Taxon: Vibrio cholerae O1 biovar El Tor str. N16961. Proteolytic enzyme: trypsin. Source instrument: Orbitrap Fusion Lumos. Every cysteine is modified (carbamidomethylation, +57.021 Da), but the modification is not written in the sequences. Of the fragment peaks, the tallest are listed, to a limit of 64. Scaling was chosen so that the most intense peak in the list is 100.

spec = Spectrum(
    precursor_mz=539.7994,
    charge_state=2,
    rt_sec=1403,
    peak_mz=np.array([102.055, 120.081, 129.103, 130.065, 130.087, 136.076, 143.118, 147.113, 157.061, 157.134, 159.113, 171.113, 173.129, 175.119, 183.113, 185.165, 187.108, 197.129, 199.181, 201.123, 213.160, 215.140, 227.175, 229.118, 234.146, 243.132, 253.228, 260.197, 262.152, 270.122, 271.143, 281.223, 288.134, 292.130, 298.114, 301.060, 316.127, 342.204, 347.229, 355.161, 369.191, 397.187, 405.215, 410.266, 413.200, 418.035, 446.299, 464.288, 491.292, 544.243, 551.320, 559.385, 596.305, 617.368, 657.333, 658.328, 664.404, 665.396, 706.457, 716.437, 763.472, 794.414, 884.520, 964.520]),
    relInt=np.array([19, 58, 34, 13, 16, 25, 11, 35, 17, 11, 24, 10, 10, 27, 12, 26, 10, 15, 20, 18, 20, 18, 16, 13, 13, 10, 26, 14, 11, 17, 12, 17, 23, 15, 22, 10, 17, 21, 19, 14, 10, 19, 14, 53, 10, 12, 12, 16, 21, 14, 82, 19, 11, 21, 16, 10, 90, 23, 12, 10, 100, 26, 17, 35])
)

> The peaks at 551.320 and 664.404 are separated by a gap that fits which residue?
The peaks are 113.084 apart, matching leucine or isoleucine (L/I) with residue mass 113.084.

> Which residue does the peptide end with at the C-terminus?
Lysine (K).

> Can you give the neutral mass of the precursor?
It is 1077.584 Da, since (m/z − 1.00728) × 2 gives that value.

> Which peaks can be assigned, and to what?
763.47 y(7)
664.40 y(6)
551.32 y(5)
120.08 imm(F)
147.11 y(1)
129.10 y(1)-H2O
288.13 a(2)
397.19 b(3)-H2O
102.06 a(1)
316.13 b(2)
130.09 y(1)-NH3
464.29 y(4)
292.13 internal-SGF
260.20 y(2)
405.22 internal-ISGF

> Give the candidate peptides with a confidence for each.
EWVISGFLK
Confidence: firm, 99%

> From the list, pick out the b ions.
b2.

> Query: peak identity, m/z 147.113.
The ion y(1) accounts for m/z 147.113: the last residue (K), charge 1+.

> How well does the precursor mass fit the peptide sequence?
Against the calculated m/z of 539.8002, the error is -1.5 ppm.

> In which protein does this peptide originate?
Type I restriction modification DNA specificity domain-containing protein (VC_1768, Q9KR75), residues 151 to 159.